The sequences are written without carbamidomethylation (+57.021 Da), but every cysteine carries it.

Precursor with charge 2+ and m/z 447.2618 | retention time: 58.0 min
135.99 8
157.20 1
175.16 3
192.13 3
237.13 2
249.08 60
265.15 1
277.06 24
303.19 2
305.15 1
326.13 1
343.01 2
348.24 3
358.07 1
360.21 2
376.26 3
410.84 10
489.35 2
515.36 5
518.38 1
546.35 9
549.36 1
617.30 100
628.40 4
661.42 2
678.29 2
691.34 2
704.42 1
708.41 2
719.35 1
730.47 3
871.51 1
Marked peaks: {"a2": 249.08, "b2": 277.06, "b3": 348.24, "y4": 376.26, "y5": 489.35, "b5": 518.38, "y6": 546.35, "y7": 617.30, "b7-H2O": 628.40, "y8": 730.47}
Candidate peptides:
  YIAGLAGTK	secure
Mods: none | Molecular formula: C41H68N10O12 | Theoretical neutral mass: 892.5018 Da | Precursor error: +8.1 ppm | Explained intensity: 79% | Bond coverage: 5 of 8 | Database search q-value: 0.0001 | Measured neutral mass: 892.509 Da

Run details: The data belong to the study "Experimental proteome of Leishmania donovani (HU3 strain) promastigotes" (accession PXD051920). Organism of origin: Leishmania donovani. Sample details: strain: HU3; material: promastigote cells; time: mid-logarithmic growth phase; medium: RPMI with 10% fetal bovine serum and hemin. Protein cleavage by trypsin. Recorded on LTQ Orbitrap Velos. Fragment m/z values are accurate only to about 0.5.